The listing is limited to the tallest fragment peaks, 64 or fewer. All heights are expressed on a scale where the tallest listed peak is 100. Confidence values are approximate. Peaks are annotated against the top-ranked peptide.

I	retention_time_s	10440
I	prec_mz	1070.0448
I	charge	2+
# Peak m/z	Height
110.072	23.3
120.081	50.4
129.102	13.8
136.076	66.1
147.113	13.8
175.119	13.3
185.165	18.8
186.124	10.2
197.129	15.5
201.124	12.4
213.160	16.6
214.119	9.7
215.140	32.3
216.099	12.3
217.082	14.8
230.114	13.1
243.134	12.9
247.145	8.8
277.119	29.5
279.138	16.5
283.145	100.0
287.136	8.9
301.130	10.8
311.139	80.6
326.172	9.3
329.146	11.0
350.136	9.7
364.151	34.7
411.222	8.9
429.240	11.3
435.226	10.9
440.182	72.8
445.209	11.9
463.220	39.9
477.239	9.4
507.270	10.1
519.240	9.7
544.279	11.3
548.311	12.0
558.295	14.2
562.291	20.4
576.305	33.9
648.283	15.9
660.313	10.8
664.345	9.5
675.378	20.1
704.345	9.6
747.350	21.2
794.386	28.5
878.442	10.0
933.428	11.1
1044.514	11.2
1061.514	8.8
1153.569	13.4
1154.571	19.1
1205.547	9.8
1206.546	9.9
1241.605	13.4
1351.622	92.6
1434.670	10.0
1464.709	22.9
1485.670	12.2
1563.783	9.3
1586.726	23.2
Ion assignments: 147.113 [y(1)], 519.240 [y(4)], 648.283 [y(5)], 747.350 [y(6)], 933.428 [y(7)], 1351.622 [y(11)], 1464.709 [y(12)], 1563.783 [y(13)], 213.160 [b(2)], 429.240 [b(4)], 576.305 [b(5)], 675.378 [b(6)], 129.102 [y(1)-18], 411.222 [b(4)-18], 558.295 [b(5)-18], 185.165 [a(2)], 548.311 [a(5)], 1061.514 [p-17^2], 364.151 [int. SEF], 463.220 [int. SEFV], 477.239 [int. ISEF], 704.345 [int. PSAYWV], 120.081 [F immonium], 136.076 [Y immonium]
Rank 1: VISEFVIPSAYWVEDQEK (prob. 90%)
Modifications: none
Chemical formula: C100H147N21O31
Monoisotopic mass: 2138.0572 Da
Bonds covered: 10 of 17
Protein match: E3 ubiquitin-protein ligase makorin-2 (MKRN2, A0A8V1AIA6)
Position in protein: 292-309
Taxon: Gallus gallus
Precursor neutral mass: 2138.075 Da
Order not fixed by the main ion series: V1-I2, S3-E4, P8-Y11, D15-E17

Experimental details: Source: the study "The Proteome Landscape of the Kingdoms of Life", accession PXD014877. Automated in-StageTip (PreOmics iST) lysis, reduction and alkylation at 95 °C, trypsin/LysC digestion; eukaryotic peptides fractionated into 8 high-pH reversed-phase fractions; nanoLC on uPAC micropillar columns, label-free DDA on Q Exactive HF-X. Conditions of this sample: organism: Gallus gallus; fraction: high-pH fraction 7. The proteins were cleaved with trypsin. Method used for fragmentation: HCD.